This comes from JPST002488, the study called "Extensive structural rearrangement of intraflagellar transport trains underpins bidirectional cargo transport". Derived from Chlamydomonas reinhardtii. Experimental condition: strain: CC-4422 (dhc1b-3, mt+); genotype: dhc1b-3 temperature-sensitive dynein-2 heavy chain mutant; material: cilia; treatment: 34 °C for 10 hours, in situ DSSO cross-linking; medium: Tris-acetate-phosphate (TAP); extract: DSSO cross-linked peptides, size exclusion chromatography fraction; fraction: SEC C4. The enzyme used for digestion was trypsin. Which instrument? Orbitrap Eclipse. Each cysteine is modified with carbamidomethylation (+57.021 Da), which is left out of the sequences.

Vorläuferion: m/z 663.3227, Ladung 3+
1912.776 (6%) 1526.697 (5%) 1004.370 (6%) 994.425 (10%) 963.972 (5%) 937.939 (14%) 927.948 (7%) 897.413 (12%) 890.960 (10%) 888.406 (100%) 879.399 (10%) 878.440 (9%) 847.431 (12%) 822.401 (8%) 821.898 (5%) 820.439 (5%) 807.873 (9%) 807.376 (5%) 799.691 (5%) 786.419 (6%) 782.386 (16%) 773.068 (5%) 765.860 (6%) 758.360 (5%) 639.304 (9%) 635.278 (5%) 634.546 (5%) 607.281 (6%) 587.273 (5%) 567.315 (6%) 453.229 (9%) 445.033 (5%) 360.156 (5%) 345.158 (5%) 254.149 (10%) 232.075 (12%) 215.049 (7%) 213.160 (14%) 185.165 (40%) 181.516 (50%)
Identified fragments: y14(2+) 888.406, a2 185.165, y6 782.386, b2 213.160, y15(2+) 937.939, y7 897.413, b7 847.431, y7-H2O 879.399, y3 453.229, PFD internal 360.156
Match: LVYARDEPFDSELMFR
Confidence: probable
Chemical formula: C90H134N22O27S
Calculated mass: 1986.9509 Da
Intensity explained: 49%
Cleavages seen: 6 of 15
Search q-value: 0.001
From protein: Calpain catalytic domain-containing protein (CHLRE_02g112300v5, A0A2K3E334)
Protein positions: 263-278
Organism: Chlamydomonas reinhardtii
Observed mass: 1986.946 Da